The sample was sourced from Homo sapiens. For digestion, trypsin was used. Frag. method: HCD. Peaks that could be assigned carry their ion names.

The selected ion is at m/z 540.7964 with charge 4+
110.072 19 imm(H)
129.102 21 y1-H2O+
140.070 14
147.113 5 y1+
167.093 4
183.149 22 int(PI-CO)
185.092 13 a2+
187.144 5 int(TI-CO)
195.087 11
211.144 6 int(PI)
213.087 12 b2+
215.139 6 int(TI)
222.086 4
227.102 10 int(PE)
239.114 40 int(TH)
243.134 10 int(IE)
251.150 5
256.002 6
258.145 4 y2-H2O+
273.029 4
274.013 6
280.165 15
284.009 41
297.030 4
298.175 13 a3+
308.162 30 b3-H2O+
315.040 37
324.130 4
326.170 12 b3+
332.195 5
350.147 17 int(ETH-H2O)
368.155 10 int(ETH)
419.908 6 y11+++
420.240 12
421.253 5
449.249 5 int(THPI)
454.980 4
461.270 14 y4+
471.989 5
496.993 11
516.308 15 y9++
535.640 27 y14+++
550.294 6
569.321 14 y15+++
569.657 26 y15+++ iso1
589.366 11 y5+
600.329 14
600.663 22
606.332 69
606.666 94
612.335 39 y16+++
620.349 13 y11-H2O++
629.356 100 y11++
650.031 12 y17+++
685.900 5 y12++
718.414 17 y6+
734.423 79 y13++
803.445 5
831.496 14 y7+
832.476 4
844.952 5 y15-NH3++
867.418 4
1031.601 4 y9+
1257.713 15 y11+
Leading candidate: [Gln->pyro-Glu]-QTIETHPIPESLIEKGKEK
Probability: 0.99
Modifications: cyclisation to pyroglutamate on the N-terminus
Chemical formula: C96H158N24O32
Cleavages seen: 13 of 18
Protein match: RNA 5'-monophosphate methyltransferase (BCDIN3D, Q7Z5W3)
Measured neutral mass: 2159.156 Da
Residues the ladder does not order: Q1-T2, P9-E10, S11-L12, G16-E18